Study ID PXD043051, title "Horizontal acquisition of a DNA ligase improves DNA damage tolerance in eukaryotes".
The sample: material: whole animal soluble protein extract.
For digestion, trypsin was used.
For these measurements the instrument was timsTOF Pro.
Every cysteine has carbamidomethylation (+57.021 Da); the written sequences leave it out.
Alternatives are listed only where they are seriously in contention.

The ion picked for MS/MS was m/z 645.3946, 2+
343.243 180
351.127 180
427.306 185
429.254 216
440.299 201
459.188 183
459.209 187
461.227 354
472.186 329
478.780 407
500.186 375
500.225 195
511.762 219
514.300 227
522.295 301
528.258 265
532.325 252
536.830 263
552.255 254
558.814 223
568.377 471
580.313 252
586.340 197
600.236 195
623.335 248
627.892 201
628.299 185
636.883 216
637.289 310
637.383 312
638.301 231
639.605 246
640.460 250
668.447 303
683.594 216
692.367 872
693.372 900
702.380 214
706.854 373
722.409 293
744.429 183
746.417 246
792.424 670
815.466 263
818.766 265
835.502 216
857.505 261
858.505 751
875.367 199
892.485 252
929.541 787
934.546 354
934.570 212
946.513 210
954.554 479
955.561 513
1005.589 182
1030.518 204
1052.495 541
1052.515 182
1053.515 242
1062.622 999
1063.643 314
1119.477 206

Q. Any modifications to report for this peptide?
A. The answer is no.

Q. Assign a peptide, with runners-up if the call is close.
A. KVGAVIVFDITK, probability 0.99

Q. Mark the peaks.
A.
  623.335 y5
  722.409 y6
  835.502 y7
  934.570 y8
  1005.589 y9
  1062.622 y10
  568.377 b6
  929.541 b9
  636.883 precursor-17(2+)
  637.383 precursor-17(2+) isotope